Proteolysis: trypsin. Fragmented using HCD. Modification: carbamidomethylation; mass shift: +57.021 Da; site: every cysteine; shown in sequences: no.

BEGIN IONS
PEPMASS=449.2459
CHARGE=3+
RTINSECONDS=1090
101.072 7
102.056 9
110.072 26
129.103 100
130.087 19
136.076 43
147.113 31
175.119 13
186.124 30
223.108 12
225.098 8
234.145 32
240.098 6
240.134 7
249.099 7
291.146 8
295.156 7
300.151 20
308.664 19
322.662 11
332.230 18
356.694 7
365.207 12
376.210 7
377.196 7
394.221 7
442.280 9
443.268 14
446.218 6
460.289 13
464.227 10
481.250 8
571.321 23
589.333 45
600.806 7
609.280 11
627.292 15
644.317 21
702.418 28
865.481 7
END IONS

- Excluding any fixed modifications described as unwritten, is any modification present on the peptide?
  No, none to report.

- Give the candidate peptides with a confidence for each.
  KQHSYIEQGKK
Probability correct: 99%

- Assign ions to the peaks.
  147.113 is y1, 332.230 is y3, 460.289 is y4, 589.333 is y5, 702.418 is y6, 865.481 is y7, 394.221 is b3, 481.250 is b4, 644.317 is b5, 322.662 is b5++, 129.103 is y1-H2O, 130.087 is y1-NH3, 442.280 is y4-H2O, 443.268 is y4-NH3, 571.321 is y5-H2O, 600.806 is y10-NH3++, 240.134 is b2-NH3, 376.210 is b3-H2O, 377.196 is b3-NH3, 464.227 is b4-NH3, 627.292 is b5-NH3, 186.124 is int(GK), 225.098 is int(HS), 101.072 is Q immonium, 102.056 is E immonium, 110.072 is H immonium, 136.076 is Y immonium

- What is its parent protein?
  Transcriptional repressor CTCF (CTCF, P49711), residues 458 to 468.

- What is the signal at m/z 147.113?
  It is y1 at m/z 147.113: the last residue (K), charge 1+.